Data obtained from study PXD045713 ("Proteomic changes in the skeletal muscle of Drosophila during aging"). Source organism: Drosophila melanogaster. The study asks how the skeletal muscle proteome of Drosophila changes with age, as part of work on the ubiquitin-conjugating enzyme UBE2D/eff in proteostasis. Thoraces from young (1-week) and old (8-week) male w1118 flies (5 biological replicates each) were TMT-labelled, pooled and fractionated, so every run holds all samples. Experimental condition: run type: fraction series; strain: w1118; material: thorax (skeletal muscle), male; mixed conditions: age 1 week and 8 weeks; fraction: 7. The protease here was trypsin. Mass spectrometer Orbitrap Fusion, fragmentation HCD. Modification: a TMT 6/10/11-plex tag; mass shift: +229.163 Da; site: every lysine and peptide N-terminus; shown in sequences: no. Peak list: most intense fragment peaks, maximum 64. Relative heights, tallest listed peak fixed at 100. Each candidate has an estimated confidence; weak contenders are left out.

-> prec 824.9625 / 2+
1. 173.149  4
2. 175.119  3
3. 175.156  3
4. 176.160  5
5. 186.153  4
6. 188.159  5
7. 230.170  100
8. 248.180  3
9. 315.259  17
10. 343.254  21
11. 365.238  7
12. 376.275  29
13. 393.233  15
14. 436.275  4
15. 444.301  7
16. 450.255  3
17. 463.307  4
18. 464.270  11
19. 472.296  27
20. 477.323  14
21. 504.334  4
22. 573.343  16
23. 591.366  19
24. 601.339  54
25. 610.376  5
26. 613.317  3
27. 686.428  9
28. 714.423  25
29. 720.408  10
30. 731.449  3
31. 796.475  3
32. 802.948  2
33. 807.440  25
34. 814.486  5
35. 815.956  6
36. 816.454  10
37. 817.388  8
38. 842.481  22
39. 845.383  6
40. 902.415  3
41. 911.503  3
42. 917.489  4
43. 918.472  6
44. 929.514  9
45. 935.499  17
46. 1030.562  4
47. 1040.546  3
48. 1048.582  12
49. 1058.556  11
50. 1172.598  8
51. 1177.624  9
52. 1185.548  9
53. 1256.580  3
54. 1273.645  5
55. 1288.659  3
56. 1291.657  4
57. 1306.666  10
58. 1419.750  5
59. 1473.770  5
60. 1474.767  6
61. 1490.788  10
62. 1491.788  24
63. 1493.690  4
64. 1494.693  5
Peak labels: {"tag ion": 230.170, "a1": 315.259, "b1": 343.254, "y1": 376.275, "a2": 444.301, "b2": 472.296, "y2": 477.323, "a3": 573.343, "y3": 591.366, "b3": 601.339, "a4": 686.428, "b4": 714.423, "y4": 720.408, "y5": 807.440, "a5": 814.486, "p-H2O++": 815.956, "p-NH3++": 816.454, "b5": 842.481, "b6-H2O": 911.503, "y6-H2O": 917.489, "y6-NH3": 918.472, "b6": 929.514, "y6": 935.499, "y7-H2O": 1030.562, "b7-H2O": 1040.546, "y7": 1048.582, "b7": 1058.556, "b8": 1172.598, "y8": 1177.624, "b9": 1273.645, "y9-H2O": 1288.659, "y9": 1306.666}
Possible identities: {"LEEIQSENTK": "99%"}
Modifications: only the fixed ones; Elemental formula: C65[13C]8H123N15[15N]2O25; Backbone bonds with an ion: 9 of 9; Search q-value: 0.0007; Measured neutral mass: 1647.910 Da; Order not shown by the fragments: none